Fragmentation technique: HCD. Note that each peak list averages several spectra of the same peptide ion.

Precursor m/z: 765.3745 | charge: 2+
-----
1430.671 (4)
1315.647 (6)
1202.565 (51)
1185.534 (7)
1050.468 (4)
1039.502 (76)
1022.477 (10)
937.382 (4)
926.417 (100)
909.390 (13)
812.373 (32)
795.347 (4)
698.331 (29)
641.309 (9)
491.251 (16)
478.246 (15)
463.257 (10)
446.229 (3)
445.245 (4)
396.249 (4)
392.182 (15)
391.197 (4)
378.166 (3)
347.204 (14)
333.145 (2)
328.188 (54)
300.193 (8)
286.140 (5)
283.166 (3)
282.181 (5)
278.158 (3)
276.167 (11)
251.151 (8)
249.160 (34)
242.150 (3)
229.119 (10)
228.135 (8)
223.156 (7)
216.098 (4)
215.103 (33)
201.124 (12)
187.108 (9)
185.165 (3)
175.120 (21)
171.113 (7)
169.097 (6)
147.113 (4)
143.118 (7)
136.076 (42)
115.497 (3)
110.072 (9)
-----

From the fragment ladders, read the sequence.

The 2+ precursor ion, m/z 765.3745, has neutral mass 1528.734 Da.

y-ion ladder, read starting at the C-terminus, from H2O plus a proton (19.018):
y1 175.120: +156.102 = R
y2 276.167: +101.047 = T
y3 347.204: +71.037 = A
y4 478.246: +131.042 = M
y5 641.309: +163.063 = Y
y6 698.331: +57.022 = G
y7 812.373: +114.042 = N
y8 926.417: +114.044 = N
y9 1039.502: +113.085 = L/I
y10 1202.565: +163.063 = Y
y11 1315.647: +113.082 = L/I
y12 1430.671: +115.024 = D
What is left from the last y ion to MH+: 99.07 = V

b series, N-terminal residue first, counted from a proton (1.007):
b2 215.103: +214.096 = a gap that may be D + V (this step gives no order)
b3 328.188: +113.085 = L/I
b4 491.251: +163.063 = Y

The spectrum is assigned to VDIYLNNGYMATR, calculated mass 1528.734 Da. Note that the steps do not separate L from I.

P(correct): 0.99
Assigned peaks:
926.417  y8
1039.502  y9
328.188  b3
1202.565  y10
136.076  Imm-Y
215.103  b2
812.373  y7
698.331  y6
175.120  y1
491.251  b4
392.182  DIY internal
478.246  y4
347.204  y3
909.390  y8-NH3
201.124  DI-CO internal
276.167  y2
229.119  DI internal
1022.477  y9-NH3
463.257  a4
187.108  a2
641.309  y5
300.193  a3
228.135  LN internal
1185.534  y10-NH3
1315.647  y11
795.347  y7-NH3
391.197  YLN internal
1430.671  y12